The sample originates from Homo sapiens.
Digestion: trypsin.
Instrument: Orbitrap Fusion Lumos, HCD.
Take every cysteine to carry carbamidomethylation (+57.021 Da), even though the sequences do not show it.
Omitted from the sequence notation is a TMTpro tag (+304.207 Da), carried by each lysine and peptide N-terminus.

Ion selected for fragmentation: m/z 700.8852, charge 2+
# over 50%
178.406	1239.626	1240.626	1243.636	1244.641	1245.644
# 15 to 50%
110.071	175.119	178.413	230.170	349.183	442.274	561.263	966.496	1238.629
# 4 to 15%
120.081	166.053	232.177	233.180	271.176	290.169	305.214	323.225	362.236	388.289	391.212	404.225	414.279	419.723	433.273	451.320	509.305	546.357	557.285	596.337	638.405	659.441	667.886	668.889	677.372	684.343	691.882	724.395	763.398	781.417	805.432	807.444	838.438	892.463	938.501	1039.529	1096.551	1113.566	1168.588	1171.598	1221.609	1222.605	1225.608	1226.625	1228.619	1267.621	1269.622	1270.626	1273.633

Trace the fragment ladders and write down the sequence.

The precursor m/z of 700.8852 at charge 2+ translates to a neutral mass of 1399.756 Da.

For the y series, read from the C-terminus and start from water plus a proton (19.018):
y1 175.119: +156.101 = R
y(n) 677.372: +502.253 = a stretch of undetermined residues
y(n) 805.432: +128.060 = Q
y(n) 892.463: +87.031 = S
y(n) 1039.529: +147.066 = F
Subtracting the last y ion from MH+: 361.23 = G with the terminal +304.21

The b-ion series, read from the N-terminus, with a start of 1.007 (one proton):
b1 362.236: +361.229 = G with the terminal +304.21
b2 509.305: +147.069 = F
b3 596.337: +87.032 = S
b4 724.395: +128.058 = Q
b5 781.417: +57.022 = G
b6 838.438: +57.021 = G
b7 966.496: +128.058 = Q
b8 1113.566: +147.070 = F
Step from the final b ion to the whole peptide (MH+ - H2O): 269.19 = possibly L/I + R (order not shown)

The complement of y 175.119 lies 113.09 from b 1113.566: L/I

The match is GFSQGGQFLR (calculated mass 1399.753 Da). Caveat: nothing in these steps tells L from I.

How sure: very high
Fragment annotation: {"y1": 175.12, "y6": 677.37, "y7": 805.43, "y8": 892.46, "y9": 1039.53, "b1": 362.24, "b2": 509.31, "b3": 596.34, "b4": 724.40, "b5": 781.42, "b6": 838.44, "b7": 966.50, "b8": 1113.57, "y2-NH3": 271.18, "b5-H2O": 763.40, "a7": 938.50, "prec-H2O²⁺": 691.88, "F immonium": 120.08, "whole tag": 305.21}